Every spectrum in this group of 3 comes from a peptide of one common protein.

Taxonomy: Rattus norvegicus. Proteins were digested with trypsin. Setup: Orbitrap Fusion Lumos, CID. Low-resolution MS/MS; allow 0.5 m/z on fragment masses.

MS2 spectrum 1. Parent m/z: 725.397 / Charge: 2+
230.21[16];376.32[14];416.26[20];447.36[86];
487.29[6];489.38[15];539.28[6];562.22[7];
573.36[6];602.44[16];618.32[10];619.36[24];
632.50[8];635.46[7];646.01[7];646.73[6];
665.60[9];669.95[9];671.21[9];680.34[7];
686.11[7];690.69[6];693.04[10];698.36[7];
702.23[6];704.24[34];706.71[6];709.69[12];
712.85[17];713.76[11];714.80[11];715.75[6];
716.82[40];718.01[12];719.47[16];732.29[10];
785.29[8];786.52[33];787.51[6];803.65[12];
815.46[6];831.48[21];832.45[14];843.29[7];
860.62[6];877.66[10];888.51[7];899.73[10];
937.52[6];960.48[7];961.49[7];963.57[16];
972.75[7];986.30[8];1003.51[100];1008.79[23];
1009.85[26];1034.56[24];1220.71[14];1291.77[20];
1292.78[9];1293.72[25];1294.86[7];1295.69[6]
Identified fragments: y1+ +K[TMT6plex] at 376.32, y2+ +A at 447.36, y3+ +D at 562.22, y4+ +G at 619.36, y6+ +NV at 832.45, y7+ +M at 963.57, y8+ +A at 1034.56, b1+ +[TMT6plex]-W at 416.26, b2+ +A at 487.29, b3+ +M at 618.32, b4+ +N at 732.29, b5+ +V at 831.48, b6+ +G at 888.51, b7+ +D at 1003.51, y4-NH3+ at 602.44, y6-NH3+ at 815.46, parent-H2O++ at 716.82
Ranked matches: {"[TMT6plex]-WAMNVGDAK[TMT6plex]": "confident"}

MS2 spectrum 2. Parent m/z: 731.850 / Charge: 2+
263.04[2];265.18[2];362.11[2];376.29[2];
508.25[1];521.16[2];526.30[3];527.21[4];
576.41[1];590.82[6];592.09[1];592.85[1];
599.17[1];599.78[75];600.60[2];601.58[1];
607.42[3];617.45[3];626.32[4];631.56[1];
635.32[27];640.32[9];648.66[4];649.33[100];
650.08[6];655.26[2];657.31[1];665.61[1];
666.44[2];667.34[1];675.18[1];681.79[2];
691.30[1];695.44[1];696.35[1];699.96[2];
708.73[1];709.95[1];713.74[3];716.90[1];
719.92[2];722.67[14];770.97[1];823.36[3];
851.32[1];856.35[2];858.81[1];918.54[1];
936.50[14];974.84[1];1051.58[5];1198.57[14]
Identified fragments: y4+ at 527.21, y5+ +L at 640.32, b3+ +[TMT6plex]-YDV at 607.42, b5+ +DT at 823.36, b6+ +L at 936.50, b7+ +D at 1051.58, b8+ +M[Oxidation] at 1198.57, parent-H2O++ at 722.67
Ranked matches: {"[TMT6plex]-YDVDTLDM[Oxidation]VF": "confident"}

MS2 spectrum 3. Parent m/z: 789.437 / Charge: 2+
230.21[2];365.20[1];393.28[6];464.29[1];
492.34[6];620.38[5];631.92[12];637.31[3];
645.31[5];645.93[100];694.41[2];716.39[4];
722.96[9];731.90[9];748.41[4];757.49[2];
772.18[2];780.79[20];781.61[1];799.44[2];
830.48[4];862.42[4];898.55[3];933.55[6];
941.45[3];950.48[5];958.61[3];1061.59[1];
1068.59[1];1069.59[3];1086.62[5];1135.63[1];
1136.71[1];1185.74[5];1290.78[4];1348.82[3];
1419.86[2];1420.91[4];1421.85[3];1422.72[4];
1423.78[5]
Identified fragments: y4+ at 645.31, y5+ +A at 716.39, y6+ +N at 830.48, y7+ +Q at 958.61, y8+ +Q at 1086.62, y9+ +V at 1185.74, b1+ +[TMT6plex]-Y at 393.28, b2+ +V at 492.34, b3+ +Q at 620.38, b4+ +Q at 748.41, b5+ +N at 862.42, b6+ +A at 933.55, b7+ +K[TMT6plex] at 1290.78, b7++ at 645.93, b8++ +P at 694.41, b9++ +G at 722.96, y7-NH3+ at 941.45, y8-H2O+ at 1068.59, y8-NH3+ at 1069.59, a1+ at 365.20, a2+ at 464.29, parent-H2O++ at 780.79
Ranked matches: {"[TMT6plex]-YVQQNAK[TMT6plex]PGD": "confident"}

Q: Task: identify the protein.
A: Catechol O-methyltransferase (Comt, P22734).

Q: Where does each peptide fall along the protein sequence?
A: YVQQNAKPGD (55-64), WAMNVGDAK (81-89), YDVDTLDMVF (173-182).

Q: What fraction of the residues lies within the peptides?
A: The covered part amounts to 29 of 264 residues (11%).